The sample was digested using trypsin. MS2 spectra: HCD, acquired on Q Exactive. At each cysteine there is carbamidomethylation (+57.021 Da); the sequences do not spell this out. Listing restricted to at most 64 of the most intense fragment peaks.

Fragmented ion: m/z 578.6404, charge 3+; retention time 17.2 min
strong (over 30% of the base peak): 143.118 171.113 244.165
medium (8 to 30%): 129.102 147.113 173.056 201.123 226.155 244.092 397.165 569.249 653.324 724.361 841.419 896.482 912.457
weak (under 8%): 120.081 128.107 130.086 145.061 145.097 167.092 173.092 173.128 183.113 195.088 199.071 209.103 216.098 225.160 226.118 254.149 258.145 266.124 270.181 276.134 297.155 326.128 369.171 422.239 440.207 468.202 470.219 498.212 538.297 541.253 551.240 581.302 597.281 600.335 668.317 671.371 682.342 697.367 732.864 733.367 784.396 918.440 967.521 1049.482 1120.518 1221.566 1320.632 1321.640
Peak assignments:
147.11	y1
244.17	y2
600.34	y6
671.37	y7
896.48	y9
967.52	y10
581.30	y12++
682.34	y14++
732.86	y15++
171.11	b2
270.18	b3
129.10	y1-H2O
130.09	y1-NH3
226.16	y2-H2O
143.12	a2
145.10	int(TA-CO)
167.09	int(GH-CO)
173.09	int(TA)
173.13	int(VT-CO)
183.11	int(VT-H2O)
195.09	int(GH)
201.12	int(VT)
209.10	int(HA)
226.12	int(PQ)
266.12	int(GHA)
297.16	int(APQ)
326.13	int(MGH)
397.17	int(AMGH)
538.30	int(PQAGLA)
733.37	y15++ 13C
Sequences that fit: {"GIVTAMGHAPQAGLADPK": 0.99}
PTMs: none | Chemical formula: C75H124N22O23S | Calculated mass: 1732.8930 Da | Matched intensity: 60% | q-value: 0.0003 | Neutral mass: 1732.899 Da | Order not fixed by the main ion series: G1-I2, A5-M6, G7-H8, P10-Q11, G13-D16